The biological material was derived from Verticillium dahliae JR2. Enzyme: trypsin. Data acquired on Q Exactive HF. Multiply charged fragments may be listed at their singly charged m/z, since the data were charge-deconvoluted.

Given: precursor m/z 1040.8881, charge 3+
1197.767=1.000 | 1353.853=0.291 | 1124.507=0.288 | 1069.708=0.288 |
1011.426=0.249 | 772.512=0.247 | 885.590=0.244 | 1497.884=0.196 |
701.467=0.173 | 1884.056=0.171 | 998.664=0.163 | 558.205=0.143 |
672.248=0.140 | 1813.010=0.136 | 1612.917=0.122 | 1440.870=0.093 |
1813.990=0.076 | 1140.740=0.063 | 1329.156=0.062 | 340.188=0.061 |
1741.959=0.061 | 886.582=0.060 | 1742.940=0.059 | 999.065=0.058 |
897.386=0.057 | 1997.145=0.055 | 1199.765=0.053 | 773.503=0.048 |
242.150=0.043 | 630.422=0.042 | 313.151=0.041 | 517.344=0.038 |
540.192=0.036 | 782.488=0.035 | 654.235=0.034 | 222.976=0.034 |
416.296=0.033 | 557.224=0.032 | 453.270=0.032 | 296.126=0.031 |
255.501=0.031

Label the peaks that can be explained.
296.13 b3-17; 313.15 b3; 340.19 int. PIE; 416.30 y3; 453.27 int. PIEI; 517.34 y4; 540.19 b5-17; 557.22 b5; 558.21 int. PTDED; 630.42 y5; 654.24 b6-18; 672.25 b6; 701.47 y6; 772.51 y7; 885.59 y8; 998.66 y9; 999.07 y21(2+); 1011.43 b9; 1069.71 y10; 1124.51 b10; 1140.74 y11; 1197.77 y12; 1353.85 y14; 1440.87 y15; 1497.88 y16; 1612.92 y17; 1741.96 y18; 1813.01 y19; 1884.06 y20; 1997.15 y21

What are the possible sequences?
NPTDEDPIEILAAEDGSGVGAALIAALTLKR
Conf.: 0.99

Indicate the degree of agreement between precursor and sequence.
The calculated m/z is 1040.8856, so the error is +2.4 ppm.

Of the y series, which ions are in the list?
y3, y4, y5, y6, y7, y8, y9, y10, y11, y12, y14, y15, y16, y17, y18, y19, y20 and y21.

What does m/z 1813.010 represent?
The ion y19 gives the peak at m/z 1813.010; it corresponds to the last 19 residues (AEDGSGVGAALIAALTLKR), charge 1+.

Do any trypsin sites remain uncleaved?
1, after K30.